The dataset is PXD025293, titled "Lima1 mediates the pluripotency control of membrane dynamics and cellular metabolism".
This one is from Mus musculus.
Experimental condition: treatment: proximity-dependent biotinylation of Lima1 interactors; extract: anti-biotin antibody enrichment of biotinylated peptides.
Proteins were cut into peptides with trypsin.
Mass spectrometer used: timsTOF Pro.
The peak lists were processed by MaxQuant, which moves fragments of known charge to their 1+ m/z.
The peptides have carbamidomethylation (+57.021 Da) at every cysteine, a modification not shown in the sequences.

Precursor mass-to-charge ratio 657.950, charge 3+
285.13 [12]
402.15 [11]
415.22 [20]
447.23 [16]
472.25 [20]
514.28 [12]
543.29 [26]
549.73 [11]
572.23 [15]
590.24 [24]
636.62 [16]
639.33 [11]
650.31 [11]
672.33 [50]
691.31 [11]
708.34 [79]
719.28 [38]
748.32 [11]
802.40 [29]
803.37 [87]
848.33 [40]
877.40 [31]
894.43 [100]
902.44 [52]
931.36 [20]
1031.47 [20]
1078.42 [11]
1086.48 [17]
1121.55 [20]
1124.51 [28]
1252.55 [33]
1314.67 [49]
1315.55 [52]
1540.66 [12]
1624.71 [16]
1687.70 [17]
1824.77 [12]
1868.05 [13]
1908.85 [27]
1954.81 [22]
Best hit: FHM[+15.9949]SAEETEWFNHYK (confidence 0.99)
Monoisotopic mass: 1970.8257 Da
Share of listed intensity explained: 44%
Bond coverage: 9 of 14
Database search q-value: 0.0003
Source protein: DNA replication complex GINS protein PSF1 (Gins1, Q9CZ15)
Residues: 104-118
Protein's organism: Mus musculus
Neutral mass: 1970.828 Da
Order not fixed by the main ion series: S4-A5, T8-E9, F11-N12, H13-K15
Marked peaks: 447.23 is y3 +HYK; 708.34 is y5 +FN; 894.43 is y6 +W; 1124.51 is y8 +TE; 1540.66 is y12; 1687.70 is y13 +M[+15.9949]; 1824.77 is y14 +H; 285.13 is b2 +FH; 590.24 is b5 +M[+15.9949]SA; 719.28 is b6 +E; 848.33 is b7 +E; 1078.42 is b9 +TE; 691.31 is y5-17; 877.40 is y6-17; 572.23 is b5-18; 931.36 is b8-18; 636.62 is precursor-64^3+